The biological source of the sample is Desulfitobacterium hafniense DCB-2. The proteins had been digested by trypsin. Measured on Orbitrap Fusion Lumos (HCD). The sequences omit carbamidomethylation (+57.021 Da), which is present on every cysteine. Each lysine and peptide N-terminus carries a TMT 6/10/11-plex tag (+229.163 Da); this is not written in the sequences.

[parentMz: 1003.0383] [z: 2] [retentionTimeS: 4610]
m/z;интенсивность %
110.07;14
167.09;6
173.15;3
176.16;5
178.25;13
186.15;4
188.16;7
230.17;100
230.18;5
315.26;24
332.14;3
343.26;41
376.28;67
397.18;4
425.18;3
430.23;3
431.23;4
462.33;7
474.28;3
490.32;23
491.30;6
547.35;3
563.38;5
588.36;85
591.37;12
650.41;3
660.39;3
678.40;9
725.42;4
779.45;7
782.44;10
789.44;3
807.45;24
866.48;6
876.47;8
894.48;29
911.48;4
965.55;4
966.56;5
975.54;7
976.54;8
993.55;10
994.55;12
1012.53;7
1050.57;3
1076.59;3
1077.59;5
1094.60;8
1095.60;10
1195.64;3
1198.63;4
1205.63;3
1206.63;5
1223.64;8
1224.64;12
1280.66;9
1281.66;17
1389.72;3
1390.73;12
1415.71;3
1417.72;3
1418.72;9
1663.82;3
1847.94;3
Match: LFTSESVTEGHPDK
Reliability: 99%
Mods: only the fixed ones | Chemical formula: C83[13C]8H143N19[15N]2O29 | Monoisotopic mass: 2004.0570 Da | Intensity explained: 83% | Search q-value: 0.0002 | Protein: S-adenosylmethionine synthase (metK, B8FSB9) | Taxon: Desulfitobacterium hafniense
Explained peaks: 230.17 -> cleaved tag, 588.36 -> y3, 376.28 -> y1, 343.26 -> b1, 894.48 -> b6, 807.45 -> b5, 315.26 -> a1, 490.32 -> b2, 110.07 -> H immonium, 591.37 -> b3, 994.55 -> b7 13C, 993.55 -> b7, 782.44 -> y5, 1095.60 -> b8 13C, 1280.66 -> b10, 678.40 -> b4, 976.54 -> b7-18 13C, 876.47 -> b6-18, 1094.60 -> b8, 1223.64 -> b9, 779.45 -> a5, 462.33 -> a2, 975.54 -> b7-18, 1012.53 -> y7, 491.30 -> y2, 866.48 -> a6, 1206.63 -> b9-18 13C, 966.56 -> a7 13C, 563.38 -> a3, 725.42 -> y4, 965.55 -> a7, 911.48 -> y6, 1198.63 -> y9, 650.41 -> a4, 789.44 -> b5-18, 1205.63 -> b9-18, 1076.59 -> b8-18, 1389.72 -> a11, 1417.72 -> b11, 474.28 -> y2-17, 425.18 -> internal TEGH, 1195.64 -> a9, 660.39 -> b4-18